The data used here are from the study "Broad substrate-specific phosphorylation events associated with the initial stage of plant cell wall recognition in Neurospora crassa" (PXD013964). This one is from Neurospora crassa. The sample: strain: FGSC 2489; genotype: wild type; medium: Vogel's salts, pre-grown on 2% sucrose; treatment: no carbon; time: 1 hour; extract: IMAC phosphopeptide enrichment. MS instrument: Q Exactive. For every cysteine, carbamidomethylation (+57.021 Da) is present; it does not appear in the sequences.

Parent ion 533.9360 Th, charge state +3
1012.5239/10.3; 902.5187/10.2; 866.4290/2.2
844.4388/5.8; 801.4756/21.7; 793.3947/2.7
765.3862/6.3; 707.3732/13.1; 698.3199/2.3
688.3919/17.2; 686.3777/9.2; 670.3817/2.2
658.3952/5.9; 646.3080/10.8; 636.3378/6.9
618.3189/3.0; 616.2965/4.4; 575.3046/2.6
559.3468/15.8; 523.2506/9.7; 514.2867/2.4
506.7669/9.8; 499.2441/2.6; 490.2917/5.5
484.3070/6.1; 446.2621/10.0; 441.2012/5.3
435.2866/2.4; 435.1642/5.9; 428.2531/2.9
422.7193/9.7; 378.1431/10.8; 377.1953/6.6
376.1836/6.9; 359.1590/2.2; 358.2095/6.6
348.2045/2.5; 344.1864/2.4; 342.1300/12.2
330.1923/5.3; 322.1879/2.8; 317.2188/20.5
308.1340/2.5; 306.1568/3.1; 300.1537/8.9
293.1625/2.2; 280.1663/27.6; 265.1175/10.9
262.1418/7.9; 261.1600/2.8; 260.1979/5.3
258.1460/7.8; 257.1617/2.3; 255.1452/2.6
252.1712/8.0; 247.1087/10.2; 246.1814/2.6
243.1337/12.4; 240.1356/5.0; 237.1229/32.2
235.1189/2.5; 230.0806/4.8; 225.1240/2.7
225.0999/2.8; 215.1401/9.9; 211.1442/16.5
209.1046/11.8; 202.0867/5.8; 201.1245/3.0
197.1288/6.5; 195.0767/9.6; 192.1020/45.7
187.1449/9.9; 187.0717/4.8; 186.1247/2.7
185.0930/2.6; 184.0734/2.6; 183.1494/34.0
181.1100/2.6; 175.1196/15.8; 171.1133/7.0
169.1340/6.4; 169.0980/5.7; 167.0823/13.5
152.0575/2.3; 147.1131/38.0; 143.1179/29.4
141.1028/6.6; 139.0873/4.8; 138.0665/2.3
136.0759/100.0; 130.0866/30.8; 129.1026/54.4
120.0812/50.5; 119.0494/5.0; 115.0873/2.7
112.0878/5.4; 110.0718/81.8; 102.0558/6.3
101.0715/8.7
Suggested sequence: PLS(+79.97)PLPAHALFNDK [0.99]
Modifications: phosphorylation on S3
Calculated mass: 1598.7858 Da
Precursor error: +0.2 ppm
Intensity explained: 40%
Cleavages seen: 10 of 13
Observed mass: 1598.786 Da
Peak annotations:
imm(H) 110.0718
imm(F) 120.0812
y1-H2O 129.1026
y1-NH3 130.0866
y1 147.1131
a2 183.1494
b2 211.1442
y2 262.1418
b3-H3PO4 280.1663
int PAH 306.1568
int HAL 322.1879
y3-NH3 359.1590
y3 376.1836
int PAHA 377.1953
b3 378.1431
y7(2+) 422.7193
y9(2+) 506.7669
y4 523.2506
y5-H2O 618.3189
y5 636.3378
b7-H3PO4 658.3952
y6 707.3732
y7 844.4388
y9 1012.5239